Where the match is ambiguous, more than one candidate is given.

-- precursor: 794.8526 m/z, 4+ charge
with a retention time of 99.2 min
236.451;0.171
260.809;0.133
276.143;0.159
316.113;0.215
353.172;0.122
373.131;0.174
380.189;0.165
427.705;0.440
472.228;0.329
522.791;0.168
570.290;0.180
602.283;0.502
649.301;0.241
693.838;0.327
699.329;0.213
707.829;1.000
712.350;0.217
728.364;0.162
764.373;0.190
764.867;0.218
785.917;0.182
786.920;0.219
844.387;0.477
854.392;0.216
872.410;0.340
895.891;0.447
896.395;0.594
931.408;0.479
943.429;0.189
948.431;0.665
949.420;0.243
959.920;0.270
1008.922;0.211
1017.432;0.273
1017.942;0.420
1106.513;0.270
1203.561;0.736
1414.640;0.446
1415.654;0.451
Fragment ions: 948.431 is y7 | 1106.513 is y9 +GT | 1203.561 is y10 +P | 602.283 is y10²⁺ | 1414.640 is y12 +PN | 707.829 is y12²⁺ | 472.228 is y12³⁺ | 764.373 is y13²⁺ +L | 844.387 is y15²⁺ +GC | 895.891 is y16²⁺ +C | 931.408 is y17²⁺ +A | 959.920 is y18²⁺ +G | 1017.432 is y19²⁺ +D | 570.290 is b7 | 728.364 is b9 +SA | 872.410 is b11 +SG | 1008.922 is y19-NH3²⁺ | 380.189 is b5-H2O | 854.392 is b11-H2O | 316.113 is internal AED | 896.395 is y16²⁺+i | 1017.942 is y19²⁺+i | 1415.654 is y12+i
Assignment: TPGAATASASGAAEDGACGCLPNPGTFEECHRK
Probability correct: 90%
Modifications: none; Formula: C129H202N40O48S3; Bond coverage: 13 of 32; Protein's organism: Homo sapiens; Precursor neutral mass: 3175.381 Da

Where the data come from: Species listed for the study: Homo sapiens and Mus musculus. Proteins were digested with trypsin. The instrument was Q Exactive.